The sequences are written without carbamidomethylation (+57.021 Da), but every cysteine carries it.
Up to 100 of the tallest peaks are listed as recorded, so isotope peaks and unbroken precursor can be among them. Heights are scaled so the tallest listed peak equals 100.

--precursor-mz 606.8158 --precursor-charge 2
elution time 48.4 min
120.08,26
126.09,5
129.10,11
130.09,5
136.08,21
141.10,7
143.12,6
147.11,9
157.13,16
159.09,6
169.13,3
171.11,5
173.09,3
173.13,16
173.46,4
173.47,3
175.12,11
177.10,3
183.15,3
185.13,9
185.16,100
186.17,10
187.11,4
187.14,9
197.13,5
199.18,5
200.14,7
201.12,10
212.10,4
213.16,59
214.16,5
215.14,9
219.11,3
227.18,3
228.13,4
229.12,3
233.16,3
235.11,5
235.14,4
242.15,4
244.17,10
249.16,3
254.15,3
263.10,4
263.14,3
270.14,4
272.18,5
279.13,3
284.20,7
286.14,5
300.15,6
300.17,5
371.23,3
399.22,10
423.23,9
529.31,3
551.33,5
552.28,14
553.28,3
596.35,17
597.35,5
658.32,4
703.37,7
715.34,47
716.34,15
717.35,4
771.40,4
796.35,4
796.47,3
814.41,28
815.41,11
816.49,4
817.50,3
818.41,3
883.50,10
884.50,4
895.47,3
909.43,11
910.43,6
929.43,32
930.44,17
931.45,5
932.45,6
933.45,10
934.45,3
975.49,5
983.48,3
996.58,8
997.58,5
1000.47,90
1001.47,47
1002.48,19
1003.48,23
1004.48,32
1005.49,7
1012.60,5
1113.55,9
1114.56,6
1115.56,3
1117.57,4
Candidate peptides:
1. VLADVYETFR [secure]
Modifications: none
Chemical formula: C56H85N13O17
Explained intensity: 63%
Bonds covered: 8 of 9
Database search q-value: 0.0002
Precursor neutral mass: 1211.617 Da
Explained peaks:
  120.08 immonium F
  136.08 immonium Y
  157.13 internal-LA-CO
  175.12 y1
  185.13 internal-LA
  185.16 a2
  186.17 a2 iso1
  213.16 b2
  214.16 b2 iso1
  235.14 internal-VY-CO
  263.14 internal-VY
  284.20 b3
  286.14 internal-ADV
  300.15 internal-LAD
  371.23 a4
  399.22 b4
  423.23 y3
  552.28 y4
  553.28 y4 iso1
  715.34 y5
  716.34 y5 iso1
  717.35 y5 iso2
  814.41 y6
  815.41 y6 iso1
  929.43 y7
  930.44 y7 iso1
  1000.47 y8
  1001.47 y8 iso1
  1002.48 y8 iso2
  1003.48 y8 iso3
  1113.55 y9
  1114.56 y9 iso1
  1115.56 y9 iso2

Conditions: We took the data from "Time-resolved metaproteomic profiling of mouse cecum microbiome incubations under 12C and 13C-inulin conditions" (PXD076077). Proteins were subjected to digestion with trypsin. Tandem mass spectra were obtained on Orbitrap Fusion by means of HCD fragmentation.